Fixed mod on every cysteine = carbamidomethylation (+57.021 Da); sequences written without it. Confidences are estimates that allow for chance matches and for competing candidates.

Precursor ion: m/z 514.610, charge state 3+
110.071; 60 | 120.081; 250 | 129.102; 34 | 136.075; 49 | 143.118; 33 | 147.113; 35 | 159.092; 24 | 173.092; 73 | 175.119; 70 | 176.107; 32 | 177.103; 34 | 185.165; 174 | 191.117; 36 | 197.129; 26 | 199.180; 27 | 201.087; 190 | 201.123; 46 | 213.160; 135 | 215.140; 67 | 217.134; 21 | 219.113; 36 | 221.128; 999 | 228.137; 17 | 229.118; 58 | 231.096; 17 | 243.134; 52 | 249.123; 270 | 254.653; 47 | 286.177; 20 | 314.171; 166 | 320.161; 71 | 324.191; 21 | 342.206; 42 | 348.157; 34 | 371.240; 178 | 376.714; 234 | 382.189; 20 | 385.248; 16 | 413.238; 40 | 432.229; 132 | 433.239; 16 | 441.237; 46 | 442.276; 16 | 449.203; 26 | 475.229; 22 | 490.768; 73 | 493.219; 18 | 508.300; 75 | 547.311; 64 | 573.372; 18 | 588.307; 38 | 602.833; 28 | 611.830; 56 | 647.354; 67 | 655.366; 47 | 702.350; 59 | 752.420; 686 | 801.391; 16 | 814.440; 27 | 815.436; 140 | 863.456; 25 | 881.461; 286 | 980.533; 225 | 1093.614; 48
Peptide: TFAEIVEPFHPVR, high
Modified residues: none | Calculated mass: 1540.8038 Da | Intensity explained: 87% | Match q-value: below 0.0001 | Precursor neutral mass: 1540.808 Da | Order not fixed by the main ion series: T1-F2, P11-V12
Identified fragments: a2 at 221.13, y6 at 752.42, y7 at 881.46, b2 at 249.12, immonium F at 120.08, y6^2+ at 376.71, y8 at 980.53, internal AE at 201.09, y3 at 371.24, internal IV-CO at 185.17, internal AEI at 314.17, internal IV at 213.16, y7-H2O^2+ at 432.23, y4 at 508.30, internal AE-CO at 173.09, y8^2+ at 490.77, b3 at 320.16, y1 at 175.12, internal EI-CO at 215.14, y11^2+ at 647.35, y9^2+ at 547.31, immonium H at 110.07, internal VE at 229.12, y10^2+ at 611.83, internal EI at 243.13, y9 at 1093.61, y4^2+ at 254.65, y5 at 655.37, y7^2+ at 441.24, internal VE-CO at 201.12, internal AEIV at 413.24, internal FA at 219.11, internal FA-CO at 191.12, internal FAE at 348.16, y10-H2O^2+ at 602.83, internal PV at 197.13, b4 at 449.20, y7-H2O at 863.46, internal PFH at 382.19

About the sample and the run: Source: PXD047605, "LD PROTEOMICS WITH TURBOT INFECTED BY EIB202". Source organism: Scophthalmus maximus. The sample: material: liver lipid droplets; time: 48 hours post-injection; treatment: PBS injection (control). Protein digestion was performed with trypsin. Fragmentation by HCD; spectra measured on Q Exactive HF.